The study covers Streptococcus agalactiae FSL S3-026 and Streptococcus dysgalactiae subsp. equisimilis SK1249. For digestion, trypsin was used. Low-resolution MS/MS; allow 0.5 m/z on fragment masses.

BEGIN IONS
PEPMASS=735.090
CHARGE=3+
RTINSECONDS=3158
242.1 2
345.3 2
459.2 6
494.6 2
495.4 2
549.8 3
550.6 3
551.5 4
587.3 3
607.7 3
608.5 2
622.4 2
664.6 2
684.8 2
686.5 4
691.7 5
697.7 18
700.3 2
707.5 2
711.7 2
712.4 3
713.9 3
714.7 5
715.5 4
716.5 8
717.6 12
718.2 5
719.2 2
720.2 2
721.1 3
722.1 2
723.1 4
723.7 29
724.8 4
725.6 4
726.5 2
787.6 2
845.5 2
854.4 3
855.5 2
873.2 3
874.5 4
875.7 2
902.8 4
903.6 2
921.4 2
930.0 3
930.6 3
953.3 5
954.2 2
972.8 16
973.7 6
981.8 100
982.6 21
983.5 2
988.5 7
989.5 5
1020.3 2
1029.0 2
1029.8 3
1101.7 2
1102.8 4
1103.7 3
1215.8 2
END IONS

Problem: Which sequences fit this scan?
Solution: LKGTNNFTIIINSTVKNPTK (almost certain)

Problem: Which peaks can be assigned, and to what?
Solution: y3 = 345.3, y4 = 459.2, y5 = 587.3, y7 = 787.6, y8 = 874.5, y9 = 988.5, y10 = 1101.7, y12(2+) = 664.6, y15(2+) = 845.5, y18(2+) = 981.8, y19(3+) = 697.7, b2 = 242.1, b10 = 1102.8, b11 = 1215.8, b16(2+) = 873.2, b17(2+) = 930.0, b19(2+) = 1029.0, y18-H2O(2+) = 972.8, y8 isotope = 875.7, b10 isotope = 1103.7

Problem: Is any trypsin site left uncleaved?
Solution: 2 missed: after K2 and K16.

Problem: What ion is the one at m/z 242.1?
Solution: At m/z 242.1: b2, corresponding to the first 2 residues (LK), charge 1+.